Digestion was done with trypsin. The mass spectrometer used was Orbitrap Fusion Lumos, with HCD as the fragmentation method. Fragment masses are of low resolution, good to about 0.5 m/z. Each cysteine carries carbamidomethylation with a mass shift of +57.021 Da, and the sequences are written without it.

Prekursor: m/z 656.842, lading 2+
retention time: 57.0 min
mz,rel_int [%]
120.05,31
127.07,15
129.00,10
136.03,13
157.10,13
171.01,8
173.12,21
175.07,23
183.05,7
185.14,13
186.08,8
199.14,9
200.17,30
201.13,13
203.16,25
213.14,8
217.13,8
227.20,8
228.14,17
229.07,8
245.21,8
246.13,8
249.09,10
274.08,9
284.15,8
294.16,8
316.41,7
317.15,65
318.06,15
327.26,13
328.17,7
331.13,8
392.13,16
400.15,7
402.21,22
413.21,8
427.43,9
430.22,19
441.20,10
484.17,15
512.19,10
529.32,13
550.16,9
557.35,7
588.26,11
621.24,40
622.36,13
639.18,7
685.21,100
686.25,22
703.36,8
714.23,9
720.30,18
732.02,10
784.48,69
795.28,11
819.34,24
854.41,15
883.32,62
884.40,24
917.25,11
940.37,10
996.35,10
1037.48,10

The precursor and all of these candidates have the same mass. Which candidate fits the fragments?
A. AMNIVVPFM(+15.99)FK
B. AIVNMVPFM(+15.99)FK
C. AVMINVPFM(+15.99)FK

Candidate A: AMNIVVPFM(+15.99)FK.

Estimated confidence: 99%
Assignments:
  685.21 y5
  784.48 y6
  317.15 b3
  883.32 y7
  621.24 y10^2
  120.05 imm F
  203.16 b2
  884.40 y7+i
  175.07 a2
  402.21 a4
  686.25 y5+i
  430.22 b4
  854.41 b8-18
  529.32 b5
  185.14 b2-18
  588.26 y4
  441.20 y3
  996.35 y8
  512.19 b5-17
  413.21 b4-17
  294.16 y2